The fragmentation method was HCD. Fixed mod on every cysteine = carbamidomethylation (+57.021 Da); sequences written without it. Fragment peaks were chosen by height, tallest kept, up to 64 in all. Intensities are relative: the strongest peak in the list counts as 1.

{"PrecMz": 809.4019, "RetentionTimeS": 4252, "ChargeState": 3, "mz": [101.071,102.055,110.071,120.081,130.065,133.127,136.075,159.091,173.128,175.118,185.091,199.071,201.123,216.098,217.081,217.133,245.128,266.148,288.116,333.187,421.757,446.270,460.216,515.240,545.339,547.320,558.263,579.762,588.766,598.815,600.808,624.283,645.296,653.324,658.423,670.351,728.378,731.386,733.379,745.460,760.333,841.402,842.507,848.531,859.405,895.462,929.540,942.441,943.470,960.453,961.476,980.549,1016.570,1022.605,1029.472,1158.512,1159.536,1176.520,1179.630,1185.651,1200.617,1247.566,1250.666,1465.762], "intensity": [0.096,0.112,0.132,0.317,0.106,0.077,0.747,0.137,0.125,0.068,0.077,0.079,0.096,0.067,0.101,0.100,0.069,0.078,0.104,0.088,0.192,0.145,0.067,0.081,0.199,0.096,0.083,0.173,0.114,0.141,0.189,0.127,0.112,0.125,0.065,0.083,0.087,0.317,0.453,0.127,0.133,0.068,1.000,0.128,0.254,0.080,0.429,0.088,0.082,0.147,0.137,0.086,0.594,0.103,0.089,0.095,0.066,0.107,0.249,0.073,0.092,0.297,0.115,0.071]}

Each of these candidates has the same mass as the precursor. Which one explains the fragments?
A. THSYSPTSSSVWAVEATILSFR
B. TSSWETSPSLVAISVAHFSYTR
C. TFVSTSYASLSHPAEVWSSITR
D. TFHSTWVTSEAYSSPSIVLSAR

The answer is TFHSTWVTSEAYSSPSIVLSAR, option D.

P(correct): 99%
Matched peaks:
175.118,y1
333.187,y3
446.270,y4
545.339,y5
658.423,y6
745.460,y7
842.507,y8
421.757,y8^2+
929.540,y9
1016.570,y10
1179.630,y11
1250.666,y12
760.333,b6
859.405,b7
960.453,b8
1176.520,b10
588.766,b10^2+
1247.566,b11
624.283,b11^2+
841.402,b7-18
942.441,b8-18
1029.472,b9-18
515.240,b9-18^2+
1158.512,b10-18
579.762,b10-18^2+
173.128,internal VT-28
185.091,internal SP
199.071,internal SE-18
201.123,internal VT
217.081,internal SE
288.116,internal SEA
102.055,immonium E
110.071,immonium H
120.081,immonium F
136.075,immonium Y
159.091,immonium W